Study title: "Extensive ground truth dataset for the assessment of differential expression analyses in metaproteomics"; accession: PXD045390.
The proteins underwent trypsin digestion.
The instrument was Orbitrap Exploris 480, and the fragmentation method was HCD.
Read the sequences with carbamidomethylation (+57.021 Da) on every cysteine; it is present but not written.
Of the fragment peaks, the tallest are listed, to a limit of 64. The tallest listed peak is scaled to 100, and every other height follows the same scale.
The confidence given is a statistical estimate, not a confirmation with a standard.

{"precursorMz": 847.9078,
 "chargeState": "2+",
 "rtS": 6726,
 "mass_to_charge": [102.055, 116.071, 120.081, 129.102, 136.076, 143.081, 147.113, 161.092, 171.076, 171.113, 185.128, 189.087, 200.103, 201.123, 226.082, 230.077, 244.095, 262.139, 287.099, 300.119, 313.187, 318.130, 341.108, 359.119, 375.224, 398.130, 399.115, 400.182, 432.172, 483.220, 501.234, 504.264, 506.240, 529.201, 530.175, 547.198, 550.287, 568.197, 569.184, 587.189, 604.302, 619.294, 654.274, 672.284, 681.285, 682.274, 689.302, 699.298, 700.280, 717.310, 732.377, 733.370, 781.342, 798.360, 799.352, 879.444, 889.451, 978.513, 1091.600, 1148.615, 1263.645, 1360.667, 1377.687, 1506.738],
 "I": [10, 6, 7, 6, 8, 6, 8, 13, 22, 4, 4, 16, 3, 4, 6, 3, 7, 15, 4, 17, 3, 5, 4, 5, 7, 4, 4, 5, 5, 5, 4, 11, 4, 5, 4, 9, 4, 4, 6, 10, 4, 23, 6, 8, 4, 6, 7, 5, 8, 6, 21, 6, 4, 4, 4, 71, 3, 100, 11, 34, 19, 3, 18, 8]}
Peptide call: STENDGIVFLDEIDK (confidence 0.99)
Modified residues: none; Elemental formula: C73H115N17O29; Precursor mass error: -2.1 ppm; Share of listed intensity explained: 80%; Cleavages seen: 13 of 14; Neutral mass: 1693.801 Da
Matched peaks: 978.513 -> y8; 879.444 -> y7; 1148.615 -> y10; 619.294 -> y5; 171.076 -> b2-H2O; 732.377 -> y6; 1263.645 -> y11; 1377.687 -> y12; 300.119 -> b3-H2O; 189.087 -> b2; 262.139 -> y2; 161.092 -> a2; 504.264 -> y4; 1091.600 -> y9; 102.055 -> Imm-E; 587.189 -> b6-NH3; 547.198 -> b5; 147.113 -> y1; 700.280 -> b7-NH3; 1506.738 -> y13; 375.224 -> y3; 120.081 -> Imm-F; 129.102 -> y1-H2O; 717.310 -> b7; 432.172 -> b4; 318.130 -> b3; 359.119 -> END internal; 400.182 -> NDGI internal; 699.298 -> b7-H2O; 530.175 -> b5-NH3; 799.352 -> b8-NH3; 798.360 -> b8-H2O; 287.099 -> NDG internal; 171.113 -> GI internal; 341.108 -> END-H2O internal; 1360.667 -> y12-NH3; 230.077 -> ND internal